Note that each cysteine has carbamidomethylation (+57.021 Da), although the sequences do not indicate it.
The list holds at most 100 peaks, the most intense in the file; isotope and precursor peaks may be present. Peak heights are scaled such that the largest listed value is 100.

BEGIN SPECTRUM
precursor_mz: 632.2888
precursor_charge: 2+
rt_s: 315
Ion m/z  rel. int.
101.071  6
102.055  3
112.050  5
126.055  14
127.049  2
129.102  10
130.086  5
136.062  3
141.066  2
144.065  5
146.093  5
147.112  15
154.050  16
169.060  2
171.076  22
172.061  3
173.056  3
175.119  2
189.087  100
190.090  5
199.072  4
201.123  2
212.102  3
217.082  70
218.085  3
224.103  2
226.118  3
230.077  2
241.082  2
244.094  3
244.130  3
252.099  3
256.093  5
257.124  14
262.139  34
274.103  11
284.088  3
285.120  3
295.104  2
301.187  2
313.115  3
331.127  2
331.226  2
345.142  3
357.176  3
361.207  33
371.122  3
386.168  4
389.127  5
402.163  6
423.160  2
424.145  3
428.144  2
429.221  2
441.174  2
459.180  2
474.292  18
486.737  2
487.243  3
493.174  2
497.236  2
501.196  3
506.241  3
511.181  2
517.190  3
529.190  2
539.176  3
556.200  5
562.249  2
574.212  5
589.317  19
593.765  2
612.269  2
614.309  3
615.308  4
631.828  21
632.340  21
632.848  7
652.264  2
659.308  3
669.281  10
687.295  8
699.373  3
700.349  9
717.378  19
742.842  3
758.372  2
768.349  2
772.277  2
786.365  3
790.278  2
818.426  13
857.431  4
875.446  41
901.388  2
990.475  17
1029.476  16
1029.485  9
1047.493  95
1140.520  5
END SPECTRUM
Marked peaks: 147.112 [y1 +K] | 262.139 [y2 +D] | 361.207 [y3 +V] | 474.292 [y4 +I] | 589.317 [y5 +D] | 717.378 [y6 +Q] | 818.426 [y7 +T] | 875.446 [y8 +G] | 990.475 [y9 +D] | 1047.493 [y10 +G] | 217.082 [b2 +SE] | 274.103 [b3 +G] | 389.127 [b4 +D] | 790.278 [b8] | 129.102 [y1-H2O] | 130.086 [y1-NH3] | 244.130 [y2-H2O] | 700.349 [y6-NH3] | 857.431 [y8-H2O] | 429.221 [y8-H2O++] | 486.737 [y9-H2O++] | 1029.485 [y10-H2O] | 199.072 [b2-H2O] | 256.093 [b3-H2O] | 371.122 [b4-H2O] | 428.144 [b5-H2O] | 529.190 [b6-H2O] | 772.277 [b8-H2O] | 189.087 [a2] | 173.056 [int(GD)] | 230.077 [int(GDG)] | 244.094 [int(QD)] | 331.127 [int(GDGT)] | 345.142 [int(TQD)] | 357.176 [int(QDI)] | 402.163 [int(DGTQ)] | 101.071 [immonium Q] | 102.055 [immonium E] | 190.090 [a2 isotope] | 218.085 [b2 isotope]
Peptide call: SEGDGTQDIVDK
Confidence in the match: 99%
Modifications: none
Molecular formula: C50H82N14O24
Calculated monoisotopic mass: 1262.5626 Da
Error: +0.3 ppm
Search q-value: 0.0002

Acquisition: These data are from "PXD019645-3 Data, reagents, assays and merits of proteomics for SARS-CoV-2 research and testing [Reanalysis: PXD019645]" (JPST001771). The sample: material: cells. Digest: trypsin. Which instrument? Orbitrap Fusion Lumos.